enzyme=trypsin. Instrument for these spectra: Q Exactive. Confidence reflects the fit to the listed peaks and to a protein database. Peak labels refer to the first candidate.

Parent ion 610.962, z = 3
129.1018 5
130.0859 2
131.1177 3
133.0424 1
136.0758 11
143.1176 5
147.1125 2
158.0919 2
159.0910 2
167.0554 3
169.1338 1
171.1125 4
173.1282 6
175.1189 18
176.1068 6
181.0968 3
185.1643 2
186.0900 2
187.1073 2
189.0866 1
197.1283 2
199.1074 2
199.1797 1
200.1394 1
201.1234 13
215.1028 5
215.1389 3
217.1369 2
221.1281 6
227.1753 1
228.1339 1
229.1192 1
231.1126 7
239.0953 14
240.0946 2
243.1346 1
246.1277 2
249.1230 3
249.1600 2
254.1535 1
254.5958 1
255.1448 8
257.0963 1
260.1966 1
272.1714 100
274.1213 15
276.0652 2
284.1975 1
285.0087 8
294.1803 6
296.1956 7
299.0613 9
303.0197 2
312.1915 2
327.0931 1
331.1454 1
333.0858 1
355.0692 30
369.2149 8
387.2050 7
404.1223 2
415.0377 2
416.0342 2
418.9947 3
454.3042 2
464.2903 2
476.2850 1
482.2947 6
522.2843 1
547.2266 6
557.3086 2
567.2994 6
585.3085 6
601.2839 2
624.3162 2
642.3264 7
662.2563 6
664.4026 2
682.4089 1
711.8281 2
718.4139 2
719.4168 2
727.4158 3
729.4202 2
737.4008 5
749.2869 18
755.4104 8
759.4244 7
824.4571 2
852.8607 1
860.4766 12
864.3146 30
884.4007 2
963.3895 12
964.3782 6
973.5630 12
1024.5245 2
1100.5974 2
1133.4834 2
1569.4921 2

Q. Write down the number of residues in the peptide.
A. 16 residues in total.

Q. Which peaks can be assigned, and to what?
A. 133.0424 [Imm-C(cam)]; 143.1176 [int(IG-CO)]; 158.0919 [y1-NH3]; 171.1125 [int(IG)]; 175.1189 [y1]; 181.0968 [int(PT-H2O)]; 187.1073 [int(VD-CO)]; 197.1283 [int(TI-H2O)]; 199.1074 [int(PT)]; 215.1028 [int(VD)]; 215.1389 [int(TI)]; 246.1277 [a2]; 255.1448 [y2-NH3]; 272.1714 [y2]; 274.1213 [b2]; 276.0652 [int(DC(+57.02))]; 284.1975 [int(IGI)]; 294.1803 [int(IPT-H2O)]; 312.1915 [int(IPT)]; 369.2149 [int(PTIG)]; 387.2050 [b3]; 482.2947 [int(PTIGI)]; 547.2266 [y4]; 557.3086 [a5]; 567.2994 [b5-H2O]; 585.3085 [b5]; 662.2563 [y5]; 727.4158 [a7]; 737.4008 [b7-H2O]; 749.2869 [y6]; 755.4104 [b7]; 864.3146 [y7]; 963.3895 [y8]; 1133.4834 [y10]

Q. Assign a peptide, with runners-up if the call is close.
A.
1. LC(+57.02)IPTIGIVDSDC(+57.02)DPR | 99%

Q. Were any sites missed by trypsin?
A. The peptide contains none.

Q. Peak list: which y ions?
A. y1, y2, y4, y5, y6, y7, y8 and y10.

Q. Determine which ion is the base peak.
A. Identity of m/z 272.1714: y2 - the last 2 residues (PR), charge 1+.

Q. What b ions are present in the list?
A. b2, b3, b5 and b7.